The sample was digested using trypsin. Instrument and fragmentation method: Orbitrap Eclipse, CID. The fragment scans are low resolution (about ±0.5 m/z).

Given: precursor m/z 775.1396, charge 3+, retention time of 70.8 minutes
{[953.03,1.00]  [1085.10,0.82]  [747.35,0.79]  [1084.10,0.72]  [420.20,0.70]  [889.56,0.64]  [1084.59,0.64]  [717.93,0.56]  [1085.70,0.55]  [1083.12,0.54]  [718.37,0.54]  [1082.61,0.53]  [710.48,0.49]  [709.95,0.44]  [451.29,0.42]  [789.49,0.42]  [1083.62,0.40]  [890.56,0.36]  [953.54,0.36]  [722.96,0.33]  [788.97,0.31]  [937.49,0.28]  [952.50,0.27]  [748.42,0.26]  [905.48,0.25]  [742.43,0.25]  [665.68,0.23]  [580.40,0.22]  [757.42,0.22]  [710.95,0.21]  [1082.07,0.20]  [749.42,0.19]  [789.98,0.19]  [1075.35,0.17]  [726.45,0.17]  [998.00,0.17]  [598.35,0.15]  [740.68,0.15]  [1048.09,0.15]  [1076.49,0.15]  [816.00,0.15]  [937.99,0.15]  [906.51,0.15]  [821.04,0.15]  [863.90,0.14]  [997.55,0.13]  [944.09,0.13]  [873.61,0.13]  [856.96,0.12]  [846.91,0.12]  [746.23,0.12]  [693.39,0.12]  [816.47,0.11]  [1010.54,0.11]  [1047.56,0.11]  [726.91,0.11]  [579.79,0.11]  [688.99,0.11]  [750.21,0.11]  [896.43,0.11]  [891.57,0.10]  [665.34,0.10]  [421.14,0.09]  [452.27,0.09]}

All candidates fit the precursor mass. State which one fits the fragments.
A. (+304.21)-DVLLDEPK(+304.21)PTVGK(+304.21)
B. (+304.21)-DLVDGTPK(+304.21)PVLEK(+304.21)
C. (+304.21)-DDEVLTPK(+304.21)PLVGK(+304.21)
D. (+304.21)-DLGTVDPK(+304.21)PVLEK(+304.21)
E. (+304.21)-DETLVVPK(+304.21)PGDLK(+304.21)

Candidate B: (+304.21)-DLVDGTPK(+304.21)PVLEK(+304.21). The b and y ion matches total 6 for A, 15 for B, 4 for C, 13 for D and 5 for E.

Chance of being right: 0.99
Labelled peaks: y(1) = 451.29, y(2) = 580.40, y(3) = 693.39, y(5) = 889.56, y(7)++ = 709.95, y(9)++ = 789.49, y(12)++ = 953.03, b(1) = 420.20, b(4) = 747.35, b(6) = 905.48, b(8)++ = 717.93, b(10)++ = 816.00, b(12)++ = 937.49, b(1) M+1 = 421.14, y(1) M+1 = 452.27, b(4) M+1 = 748.42, y(5) M+1 = 890.56, b(6) M+1 = 906.51